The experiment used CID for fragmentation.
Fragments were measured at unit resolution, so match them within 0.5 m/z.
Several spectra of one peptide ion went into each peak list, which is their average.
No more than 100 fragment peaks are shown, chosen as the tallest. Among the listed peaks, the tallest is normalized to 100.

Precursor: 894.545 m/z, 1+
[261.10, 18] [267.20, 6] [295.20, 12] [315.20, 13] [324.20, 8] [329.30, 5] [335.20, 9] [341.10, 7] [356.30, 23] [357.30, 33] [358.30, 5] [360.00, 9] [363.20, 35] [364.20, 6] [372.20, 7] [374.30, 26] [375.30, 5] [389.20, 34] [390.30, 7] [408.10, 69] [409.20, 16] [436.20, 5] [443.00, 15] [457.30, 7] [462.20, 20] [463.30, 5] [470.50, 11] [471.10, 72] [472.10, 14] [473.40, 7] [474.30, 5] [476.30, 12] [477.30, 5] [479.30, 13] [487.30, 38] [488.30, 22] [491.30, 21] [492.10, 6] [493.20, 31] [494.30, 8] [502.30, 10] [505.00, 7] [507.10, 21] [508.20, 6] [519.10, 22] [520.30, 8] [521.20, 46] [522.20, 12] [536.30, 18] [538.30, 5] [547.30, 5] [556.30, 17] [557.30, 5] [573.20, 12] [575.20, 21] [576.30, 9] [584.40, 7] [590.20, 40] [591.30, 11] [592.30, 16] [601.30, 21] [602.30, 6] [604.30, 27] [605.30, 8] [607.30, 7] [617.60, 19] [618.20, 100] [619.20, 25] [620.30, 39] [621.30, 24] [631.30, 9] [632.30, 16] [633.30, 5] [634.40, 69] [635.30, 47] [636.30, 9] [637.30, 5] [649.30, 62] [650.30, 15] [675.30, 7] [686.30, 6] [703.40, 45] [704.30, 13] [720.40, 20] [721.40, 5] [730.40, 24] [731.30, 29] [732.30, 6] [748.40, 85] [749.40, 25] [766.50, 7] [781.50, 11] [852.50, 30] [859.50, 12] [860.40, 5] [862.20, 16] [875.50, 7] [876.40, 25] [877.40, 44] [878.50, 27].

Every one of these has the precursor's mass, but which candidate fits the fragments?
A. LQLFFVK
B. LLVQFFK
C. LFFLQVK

C

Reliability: 99%
Fragment annotation:
| m/z | ion |
|---|---|
| 748.40 | b6 |
| 634.40 | y5 |
| 408.10 | b3 |
| 649.30 | b5 |
| 521.20 | b4 |
| 487.30 | y4 |
| 493.20 | a4 |
| 374.30 | y3 |
| 749.40 | b6 iso1 |
| 730.40 | b6-18 |
| 720.40 | a6 |
| 261.10 | b2 |
| 409.20 | b3 iso1 |
| 650.30 | b5 iso1 |
| 522.20 | b4 iso1 |
| 781.50 | y6 |
| 631.30 | b5-18 |
| 375.30 | y3 iso1 |